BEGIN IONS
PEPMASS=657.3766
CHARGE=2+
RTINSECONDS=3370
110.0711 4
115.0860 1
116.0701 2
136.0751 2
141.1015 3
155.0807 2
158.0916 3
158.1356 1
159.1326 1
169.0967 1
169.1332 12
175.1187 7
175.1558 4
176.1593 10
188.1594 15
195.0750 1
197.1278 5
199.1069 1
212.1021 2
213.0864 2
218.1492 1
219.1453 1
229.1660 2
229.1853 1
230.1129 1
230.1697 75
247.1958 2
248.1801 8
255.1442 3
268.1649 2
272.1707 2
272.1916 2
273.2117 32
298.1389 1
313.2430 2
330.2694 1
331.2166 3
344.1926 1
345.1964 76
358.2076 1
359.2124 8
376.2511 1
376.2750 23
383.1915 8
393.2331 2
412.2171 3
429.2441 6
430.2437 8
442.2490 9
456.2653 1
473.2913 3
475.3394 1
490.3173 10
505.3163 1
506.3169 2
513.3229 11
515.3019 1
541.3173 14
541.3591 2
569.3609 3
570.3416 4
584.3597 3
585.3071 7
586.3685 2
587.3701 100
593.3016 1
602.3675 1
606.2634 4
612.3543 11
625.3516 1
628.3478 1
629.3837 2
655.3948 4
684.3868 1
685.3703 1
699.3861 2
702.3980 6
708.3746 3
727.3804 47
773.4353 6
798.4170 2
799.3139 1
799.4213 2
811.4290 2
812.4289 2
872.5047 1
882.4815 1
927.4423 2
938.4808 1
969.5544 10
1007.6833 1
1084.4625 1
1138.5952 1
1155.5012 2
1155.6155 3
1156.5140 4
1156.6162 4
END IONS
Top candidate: [+229.1629]-DPVADPNK[+229.1629] 99%
Mods: a TMT 6/10/11-plex tag on the N-terminus and a TMT 6/10/11-plex tag on K8; Mass error: -0.5 ppm; Cleavages seen: 7 of 7; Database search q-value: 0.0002; Protein: Nicotinamide phosphoribosyltransferase (NAMPT, P43490); Species: Homo sapiens
Peak assignments: 169.1332 PV-CO internal, 197.1278 PV internal, 212.1021 PN internal, 213.0864 DP internal, 230.1697 intact tag, 268.1649 PVA internal, 345.1964 b1, 376.2750 y1, 383.1915 PVAD internal, 442.2490 b2, 473.2913 y2-NH3, 490.3173 y2, 513.3229 a3, 541.3173 b3, 569.3609 y3-H2O, 570.3416 y3-NH3, 584.3597 a4, 587.3701 y3, 612.3543 b4, 684.3868 y4-H2O, 685.3703 y4-NH3, 699.3861 a5, 702.3980 y4, 727.3804 b5, 773.4353 y5, 872.5047 y6, 938.4808 b7, 969.5544 y7

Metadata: The sample was obtained from Homo sapiens. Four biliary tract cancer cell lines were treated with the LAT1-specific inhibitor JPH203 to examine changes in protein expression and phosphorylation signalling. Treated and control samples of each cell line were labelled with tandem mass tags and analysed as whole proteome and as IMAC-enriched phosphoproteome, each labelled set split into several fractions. Recorded for this sample: strain: KKU-213; material: biliary tract cancer cells; extract: whole proteome. The proteins were cleaved with trypsin. For these measurements the instrument was Q Exactive.